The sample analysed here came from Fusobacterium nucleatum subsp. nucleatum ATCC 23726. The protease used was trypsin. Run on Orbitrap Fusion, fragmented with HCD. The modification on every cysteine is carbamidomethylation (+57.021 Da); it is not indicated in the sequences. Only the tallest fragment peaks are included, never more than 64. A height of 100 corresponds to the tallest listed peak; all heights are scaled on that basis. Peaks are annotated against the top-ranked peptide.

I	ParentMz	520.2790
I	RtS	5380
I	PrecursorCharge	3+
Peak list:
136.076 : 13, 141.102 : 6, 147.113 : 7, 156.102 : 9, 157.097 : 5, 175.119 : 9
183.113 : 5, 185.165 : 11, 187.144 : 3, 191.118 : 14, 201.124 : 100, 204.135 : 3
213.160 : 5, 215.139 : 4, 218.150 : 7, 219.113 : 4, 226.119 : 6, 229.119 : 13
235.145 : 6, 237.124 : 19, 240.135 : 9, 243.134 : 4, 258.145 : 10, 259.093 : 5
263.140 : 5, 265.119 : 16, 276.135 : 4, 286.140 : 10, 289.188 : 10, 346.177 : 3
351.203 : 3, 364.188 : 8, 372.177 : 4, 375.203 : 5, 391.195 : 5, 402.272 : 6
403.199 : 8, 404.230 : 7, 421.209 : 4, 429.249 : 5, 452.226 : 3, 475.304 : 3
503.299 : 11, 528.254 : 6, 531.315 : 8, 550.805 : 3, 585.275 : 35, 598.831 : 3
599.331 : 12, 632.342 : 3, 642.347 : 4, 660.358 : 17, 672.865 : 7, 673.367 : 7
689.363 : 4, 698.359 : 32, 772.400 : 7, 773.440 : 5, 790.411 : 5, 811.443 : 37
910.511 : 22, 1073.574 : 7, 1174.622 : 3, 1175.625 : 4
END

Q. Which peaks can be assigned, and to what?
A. 175.119 -> y1 +R, 391.195 -> y3 +SE, 528.254 -> y4 +H, 585.275 -> y5 +G, 698.359 -> y6 +L, 811.443 -> y7 +I, 910.511 -> y8 +V, 1073.574 -> y9 +Y, 1174.622 -> y10 +T, 229.119 -> b2 +DI, 286.140 -> b3 +G, 201.124 -> a2, 258.145 -> a3, 157.097 -> int(GV), 185.165 -> int(VI-CO), 213.160 -> int(VI), 235.145 -> int(YV-CO), 237.124 -> int(TY-CO), 263.140 -> int(YV), 265.119 -> int(TY), 346.177 -> int(VTY-H2O), 364.188 -> int(VTY), 421.209 -> int(GVTY), 136.076 -> imm(Y), 1175.625 -> y10 13C

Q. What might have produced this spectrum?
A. DIGVTYVILGHSER
Estimated probability: 99%

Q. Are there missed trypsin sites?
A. Count: 0.

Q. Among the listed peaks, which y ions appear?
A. y1, y3, y4, y5, y6, y7, y8, y9 and y10.

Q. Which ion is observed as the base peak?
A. Assignment for m/z 201.124: a2, i.e. the first 2 residues (DI), charge 1+, minus CO.